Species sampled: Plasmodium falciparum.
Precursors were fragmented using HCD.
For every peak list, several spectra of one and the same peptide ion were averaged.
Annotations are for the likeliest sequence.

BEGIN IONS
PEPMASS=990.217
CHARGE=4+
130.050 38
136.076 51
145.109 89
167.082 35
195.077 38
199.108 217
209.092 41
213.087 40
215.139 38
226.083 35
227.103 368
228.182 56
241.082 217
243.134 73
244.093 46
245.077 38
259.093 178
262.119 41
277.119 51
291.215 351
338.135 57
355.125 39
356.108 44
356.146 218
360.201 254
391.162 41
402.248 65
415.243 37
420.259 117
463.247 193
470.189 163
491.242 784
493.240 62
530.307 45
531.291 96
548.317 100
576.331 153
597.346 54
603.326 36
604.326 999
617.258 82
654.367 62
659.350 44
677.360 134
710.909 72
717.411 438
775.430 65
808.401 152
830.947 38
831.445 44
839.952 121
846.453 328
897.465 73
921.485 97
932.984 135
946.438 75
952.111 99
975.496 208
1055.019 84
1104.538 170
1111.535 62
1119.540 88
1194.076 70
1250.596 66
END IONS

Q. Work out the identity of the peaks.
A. 145.109 = cleaved tag, 199.108 = int(EP-CO), 209.092 = int(EP-H2O), 215.139 = int(LE-CO), 226.083 = int(EN-H2O), 227.103 = int(EP), 241.082 = int(EE-H2O), 243.134 = int(LE), 244.093 = int(EN), 245.077 = int(ED), 259.093 = int(EE), 262.119 = int(NF), 277.119 = int(FE), 291.215 = y(1), 338.135 = int(EEP-H2O), 356.146 = int(EEP), 360.201 = b(2), 391.162 = int(ENF), 402.248 = y(2)-H2O, 420.259 = y(2), 463.247 = a(3), 470.189 = int(PEEN), 491.242 = b(3), 530.307 = y(3)-H2O, 531.291 = y(3)-NH3, 548.317 = y(3), 576.331 = a(4), 597.346 = y(7)^2+, 604.326 = b(4), 617.258 = int(PEENF), 654.367 = y(8)^2+, 659.350 = y(4)-H2O, 677.360 = y(4), 710.909 = y(9)^2+, 717.411 = b(5), 775.430 = y(10)^2+, 808.401 = y(5), 830.947 = y(11)-H2O^2+, 831.445 = y(11)-NH3^2+, 839.952 = y(11)^2+, 846.453 = b(6), 897.465 = y(12)^2+, 921.485 = y(6), 932.984 = y(13)^2+, 952.111 = y(21)^3+, 975.496 = b(7), 1055.019 = y(15)^2+, 1104.538 = b(8), 1119.540 = y(16)^2+

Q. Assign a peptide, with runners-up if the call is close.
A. (itraq4)-SQMILEEEPEENFEEDADEELNK(itraq4)LMEQEK(itraq4)
Match probability: 0.99
Alternatives: nothing close

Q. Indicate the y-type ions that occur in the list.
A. y1, y2, y3, y4, y5, y6, y7, y8, y9, y10, y11, y12, y13, y15, y16 and y21.

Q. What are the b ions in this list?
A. b2, b3, b4, b5, b6, b7 and b8.

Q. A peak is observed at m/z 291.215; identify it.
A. m/z 291.215 corresponds to y(1), i.e. the last residue (K), charge 1+.